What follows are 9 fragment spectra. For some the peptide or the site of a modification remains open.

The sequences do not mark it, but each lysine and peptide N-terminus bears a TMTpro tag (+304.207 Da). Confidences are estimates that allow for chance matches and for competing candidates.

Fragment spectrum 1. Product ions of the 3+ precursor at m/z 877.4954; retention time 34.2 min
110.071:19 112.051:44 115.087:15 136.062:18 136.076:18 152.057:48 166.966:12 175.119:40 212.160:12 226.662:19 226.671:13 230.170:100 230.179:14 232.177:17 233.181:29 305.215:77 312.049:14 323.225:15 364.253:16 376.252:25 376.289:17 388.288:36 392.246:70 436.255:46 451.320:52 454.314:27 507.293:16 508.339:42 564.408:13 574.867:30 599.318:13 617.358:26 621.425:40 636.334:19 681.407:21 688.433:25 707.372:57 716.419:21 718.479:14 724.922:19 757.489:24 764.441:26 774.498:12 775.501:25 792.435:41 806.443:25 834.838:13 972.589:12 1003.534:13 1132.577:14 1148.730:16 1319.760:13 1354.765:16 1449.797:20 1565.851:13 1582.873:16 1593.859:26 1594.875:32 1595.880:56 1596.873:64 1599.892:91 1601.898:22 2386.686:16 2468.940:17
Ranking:
1) SPQVKPASTM[+15.9949]GM[+15.9949]GPLGK | confident, 99%
Annotation:
- cleaved tag, 305.215
- b1, 392.246
- y1, 451.320
- y2, 508.339
- y3, 621.425
- b5²⁺, 574.867
- b3, 617.358
- y5, 775.501
- a4, 688.433
- b4, 716.419
- a1, 364.253
- b5, 1148.730
- y4, 718.479

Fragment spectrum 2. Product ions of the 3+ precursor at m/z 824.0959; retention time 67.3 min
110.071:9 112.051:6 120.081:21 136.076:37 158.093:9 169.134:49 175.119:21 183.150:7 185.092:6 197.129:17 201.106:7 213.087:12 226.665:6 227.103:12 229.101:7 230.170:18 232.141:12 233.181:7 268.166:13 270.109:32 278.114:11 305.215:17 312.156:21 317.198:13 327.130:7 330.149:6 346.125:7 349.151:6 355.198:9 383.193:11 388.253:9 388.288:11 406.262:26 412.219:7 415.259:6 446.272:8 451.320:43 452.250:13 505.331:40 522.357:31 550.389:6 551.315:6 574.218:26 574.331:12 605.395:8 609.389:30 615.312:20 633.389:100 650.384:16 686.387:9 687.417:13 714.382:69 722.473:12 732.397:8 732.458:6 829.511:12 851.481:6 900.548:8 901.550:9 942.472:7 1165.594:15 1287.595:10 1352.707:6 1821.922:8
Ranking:
1) M[+15.9949]YVPMTEDIYNAISAK | confident, 99%
Annotation:
- b3, 714.382
- y1, 451.320
- y2-NH3, 505.331
- Imm-Y, 136.076
- y2, 522.357
- y3, 609.389
- int(PMTED), 574.218
- b2, 615.312
- cleaved tag, 305.215
- b3-CH4SO, 650.384
- b1, 452.250
- y4, 722.473
- b8, 1287.595
- y5-H2O²⁺, 388.253
- a3, 686.387
- int(TED), 346.125
- b5, 942.472
- b2-CH4SO, 551.315
- int(YNA), 349.151
- int(PMT), 330.149

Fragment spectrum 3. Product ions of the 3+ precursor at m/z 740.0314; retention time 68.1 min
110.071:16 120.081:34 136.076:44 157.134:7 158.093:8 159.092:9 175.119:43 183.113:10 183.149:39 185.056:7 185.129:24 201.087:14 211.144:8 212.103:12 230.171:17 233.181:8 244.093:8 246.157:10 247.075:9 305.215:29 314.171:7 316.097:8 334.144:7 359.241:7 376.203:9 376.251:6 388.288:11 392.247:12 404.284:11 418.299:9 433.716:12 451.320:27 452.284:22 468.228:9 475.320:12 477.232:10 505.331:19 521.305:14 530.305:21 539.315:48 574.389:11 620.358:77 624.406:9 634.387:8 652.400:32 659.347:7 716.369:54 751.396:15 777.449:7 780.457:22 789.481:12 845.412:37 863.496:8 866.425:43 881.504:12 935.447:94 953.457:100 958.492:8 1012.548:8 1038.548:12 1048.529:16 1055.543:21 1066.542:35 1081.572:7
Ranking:
1) SIDMDRGFLSGPMGSGMR | fairly confident, 90%
Annotation:
- b3, 620.358
- b5, 866.425
- y1, 175.119
- Imm-F, 120.081
- cleaved tag, 305.215
- b2, 505.331
- b4, 751.396
- b1, 392.247
- y1-NH3, 158.093

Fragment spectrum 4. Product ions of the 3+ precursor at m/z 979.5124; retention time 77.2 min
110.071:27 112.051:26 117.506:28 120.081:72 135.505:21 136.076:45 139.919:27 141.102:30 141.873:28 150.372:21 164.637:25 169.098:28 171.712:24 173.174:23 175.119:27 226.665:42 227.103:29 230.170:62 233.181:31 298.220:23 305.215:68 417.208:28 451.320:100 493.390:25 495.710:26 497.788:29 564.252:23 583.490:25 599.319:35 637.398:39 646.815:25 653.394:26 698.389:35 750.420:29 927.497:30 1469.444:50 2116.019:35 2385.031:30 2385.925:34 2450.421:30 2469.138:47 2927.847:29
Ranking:
1) FM[+15.9949]VQTIFAPPNTSDMEAVWK | fairly confident, 90%
Annotation:
- y1, 451.320
- Imm-F, 120.081
- cleaved tag, 305.215
- y2, 637.398
- b3, 698.389
- b2, 599.319
- b5, 927.497

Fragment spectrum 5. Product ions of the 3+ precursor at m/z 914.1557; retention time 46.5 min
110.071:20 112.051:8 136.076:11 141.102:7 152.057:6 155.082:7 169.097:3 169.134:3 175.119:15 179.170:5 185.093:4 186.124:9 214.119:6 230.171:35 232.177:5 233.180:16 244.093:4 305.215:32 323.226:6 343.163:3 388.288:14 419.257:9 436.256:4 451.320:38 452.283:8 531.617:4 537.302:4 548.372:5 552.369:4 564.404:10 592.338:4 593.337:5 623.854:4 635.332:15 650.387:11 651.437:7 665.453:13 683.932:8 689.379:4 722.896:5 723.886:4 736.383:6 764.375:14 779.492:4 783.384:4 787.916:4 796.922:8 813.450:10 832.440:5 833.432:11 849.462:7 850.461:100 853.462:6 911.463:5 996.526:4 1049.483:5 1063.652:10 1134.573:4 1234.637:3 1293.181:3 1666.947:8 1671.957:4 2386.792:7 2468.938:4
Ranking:
1) FVDNMYKGGQYYNTK | fairly confident, 90%
Annotation:
- y1, 451.320
- cleaved tag, 305.215
- Imm-Y, 136.076
- y9, 1666.947
- b1, 452.283
- b5, 911.463
- y2, 552.369
- y8, 1234.637

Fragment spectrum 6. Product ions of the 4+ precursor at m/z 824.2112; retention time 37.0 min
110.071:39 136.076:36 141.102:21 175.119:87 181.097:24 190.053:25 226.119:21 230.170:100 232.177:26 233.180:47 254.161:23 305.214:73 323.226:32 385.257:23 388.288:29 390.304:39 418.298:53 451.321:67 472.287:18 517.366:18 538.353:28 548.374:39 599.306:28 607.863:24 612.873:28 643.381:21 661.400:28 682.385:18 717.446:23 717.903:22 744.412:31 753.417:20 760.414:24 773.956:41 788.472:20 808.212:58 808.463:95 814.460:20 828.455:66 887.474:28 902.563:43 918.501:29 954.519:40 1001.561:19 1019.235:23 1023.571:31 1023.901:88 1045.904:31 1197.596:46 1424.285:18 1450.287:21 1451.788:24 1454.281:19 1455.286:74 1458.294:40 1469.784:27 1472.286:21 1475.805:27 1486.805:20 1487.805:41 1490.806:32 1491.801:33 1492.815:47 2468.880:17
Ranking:
1) IVAERPGTNSTGPAPM[+15.9949]APPRAPGPLSK | fairly confident, 90%
Annotation:
- precursor-CH4SO⁴⁺ M+1, 808.463
- cleaved tag, 305.214
- y1, 451.321
- b14²⁺, 828.455
- precursor-CH4SO⁴⁺, 808.212
- b1, 418.298
- y6, 902.563
- b12, 1487.805
- a1, 390.304
- b12²⁺, 744.412
- y2, 538.353
- b4, 717.446
- int(GPA), 226.119
- b2, 517.366

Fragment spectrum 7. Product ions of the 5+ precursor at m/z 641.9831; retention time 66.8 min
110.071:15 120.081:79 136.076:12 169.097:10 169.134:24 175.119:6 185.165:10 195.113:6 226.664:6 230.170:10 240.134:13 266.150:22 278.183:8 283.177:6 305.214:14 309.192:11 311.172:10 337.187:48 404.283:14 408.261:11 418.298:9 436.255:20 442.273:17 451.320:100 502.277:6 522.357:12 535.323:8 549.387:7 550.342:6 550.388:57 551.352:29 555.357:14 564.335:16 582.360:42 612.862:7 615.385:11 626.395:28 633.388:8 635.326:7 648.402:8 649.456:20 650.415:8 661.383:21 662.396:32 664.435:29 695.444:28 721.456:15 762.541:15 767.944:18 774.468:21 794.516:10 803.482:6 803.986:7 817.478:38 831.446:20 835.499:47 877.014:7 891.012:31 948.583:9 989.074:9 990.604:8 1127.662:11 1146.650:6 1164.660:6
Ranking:
1) HLAPPGLHPVPGGVFPVPPAAVVLMK | confident, 99%
Annotation:
- y1, 451.320
- Imm-F, 120.081
- int(PPAA), 337.187
- y2, 582.360
- b14²⁺, 817.478
- b10²⁺, 662.396
- b15²⁺, 891.012
- int(PAAVVL), 551.352
- b3, 626.395
- y3, 695.444
- int(APP), 266.150
- int(PPAAV), 436.255
- b13²⁺, 767.944
- b1, 442.273
- b8²⁺, 564.335
- Imm-H, 110.071
- cleaved tag, 305.214
- b2, 555.357
- int(PAA), 240.134
- b8, 1127.662
- y9²⁺, 615.385
- int(AP), 169.097
- int(VPGG), 311.172
- y4, 794.516
- b17²⁺, 989.074
- int(PPAAVV), 535.323
- b2²⁺, 278.183
- b7, 990.604
- b9²⁺, 612.862
- int(PP), 195.113
- int(PPGLH), 502.277

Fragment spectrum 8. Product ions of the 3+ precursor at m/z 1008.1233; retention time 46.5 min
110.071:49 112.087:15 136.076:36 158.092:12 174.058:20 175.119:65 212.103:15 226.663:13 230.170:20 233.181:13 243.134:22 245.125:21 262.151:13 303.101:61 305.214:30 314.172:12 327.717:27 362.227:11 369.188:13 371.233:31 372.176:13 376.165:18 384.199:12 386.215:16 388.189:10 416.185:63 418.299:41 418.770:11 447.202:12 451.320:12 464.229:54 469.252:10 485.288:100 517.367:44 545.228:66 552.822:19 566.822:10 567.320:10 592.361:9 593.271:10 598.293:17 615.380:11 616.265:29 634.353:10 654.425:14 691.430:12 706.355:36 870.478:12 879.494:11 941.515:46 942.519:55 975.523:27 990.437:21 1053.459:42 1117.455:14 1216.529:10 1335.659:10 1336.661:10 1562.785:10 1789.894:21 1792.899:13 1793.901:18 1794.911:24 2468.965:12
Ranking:
1) IVHSLDYYNTCEYPNEDEM[+15.9949]PNR | fairly confident, 90%
Annotation:
- b6²⁺, 485.288
- y1, 175.119
- Imm-H, 110.071
- b2, 517.367
- y9-CH4SO, 1053.459
- b1, 418.299
- Imm-Y, 136.076
- b4²⁺, 371.233
- cleaved tag, 305.214
- b3²⁺, 327.717
- y5-CH4SO, 598.293
- y3, 386.215
- Imm-R-NH3, 112.087
- y9, 1117.455
- b3, 654.425
- y3-NH3, 369.188
- y1-NH3, 158.092
- b5-H2O²⁺, 418.770
- b4-H2O²⁺, 362.227
- b7²⁺ M+1, 567.320
- b7²⁺, 566.822
- y4-CH4SO, 469.252
- y10-CH4SO, 1216.529

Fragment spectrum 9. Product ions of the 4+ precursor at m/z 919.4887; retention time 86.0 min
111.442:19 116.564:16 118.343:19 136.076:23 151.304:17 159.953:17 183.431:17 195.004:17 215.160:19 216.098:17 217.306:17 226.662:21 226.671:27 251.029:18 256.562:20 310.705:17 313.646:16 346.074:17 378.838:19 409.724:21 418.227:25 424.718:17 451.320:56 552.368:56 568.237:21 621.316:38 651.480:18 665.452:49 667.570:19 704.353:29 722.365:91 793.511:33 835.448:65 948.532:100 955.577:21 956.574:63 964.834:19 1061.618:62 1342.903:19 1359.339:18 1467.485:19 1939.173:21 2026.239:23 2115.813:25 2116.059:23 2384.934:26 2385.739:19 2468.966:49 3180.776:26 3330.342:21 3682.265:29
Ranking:
1) DSNTILLPSNPGDVTSMVAQAM[+15.9949]GVYGALTK | tentative, 50%
2) DSNTILLPSNPGDVTSM[+15.9949]VAQAMGVYGALTK | tentative, 40%
These differ only in where the modification sits.
Annotation for the first candidate:
- b6, 948.532
- b4, 722.365
- b5, 835.448
- y6, 956.574
- b7, 1061.618
- y2, 552.368
- y1, 451.320
- y3, 665.452
- b3, 621.316
- y5, 793.511
- b4-H2O, 704.353
- Imm-Y, 136.076
- int(PSNPGD), 568.237
- int(NT), 216.098

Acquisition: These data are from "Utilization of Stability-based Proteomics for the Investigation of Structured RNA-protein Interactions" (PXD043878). Organism of origin: Homo sapiens. Recorded for this sample: strain: LNCaP; material: nuclear lysate. Proteins were subjected to digestion with trypsin. Acquisition details: instrument Orbitrap Exploris 480, fragmentation HCD.